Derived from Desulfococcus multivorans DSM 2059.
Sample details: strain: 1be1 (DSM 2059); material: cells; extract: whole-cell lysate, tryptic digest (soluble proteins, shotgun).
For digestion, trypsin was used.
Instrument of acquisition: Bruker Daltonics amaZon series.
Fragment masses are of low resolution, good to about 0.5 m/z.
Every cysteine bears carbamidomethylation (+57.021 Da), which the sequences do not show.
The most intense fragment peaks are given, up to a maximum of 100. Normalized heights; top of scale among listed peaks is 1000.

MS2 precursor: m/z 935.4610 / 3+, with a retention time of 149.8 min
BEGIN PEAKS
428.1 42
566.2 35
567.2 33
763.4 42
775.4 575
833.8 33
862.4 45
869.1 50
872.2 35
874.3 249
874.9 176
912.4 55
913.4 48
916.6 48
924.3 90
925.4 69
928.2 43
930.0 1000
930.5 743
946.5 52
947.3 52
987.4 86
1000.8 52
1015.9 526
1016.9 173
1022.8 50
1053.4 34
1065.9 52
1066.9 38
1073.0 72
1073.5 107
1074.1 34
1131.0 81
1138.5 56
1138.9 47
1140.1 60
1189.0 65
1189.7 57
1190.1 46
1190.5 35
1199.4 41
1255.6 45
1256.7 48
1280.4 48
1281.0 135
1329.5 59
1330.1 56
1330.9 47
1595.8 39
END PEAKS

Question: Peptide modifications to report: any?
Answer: No, there is none to report.

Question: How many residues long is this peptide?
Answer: The peptide has 25 residues.

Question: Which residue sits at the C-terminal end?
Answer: K (lysine).

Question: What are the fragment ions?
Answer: 428.1 -> b4; 775.4 -> b7 or y13++; 874.3 -> y23+++; 916.6 -> y7; 930.0 -> y16++; 946.5 -> b9; 987.4 -> y17++; 1015.9 -> y18++; 1073.5 -> y19++; 1138.5 -> y20++; 1189.0 -> y21++; 1255.6 -> b12; 1280.4 -> b23++; 1329.5 -> b24++

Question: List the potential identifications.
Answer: AIKDTMDGNPPDMSSLSQELQHYVK, 0.99

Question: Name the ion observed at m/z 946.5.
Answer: m/z 946.5 is assigned as b9, that is, the first 9 residues (AIKDTMDGN), charge 1+.

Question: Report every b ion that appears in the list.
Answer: b4, b9, b12, b23 and b24.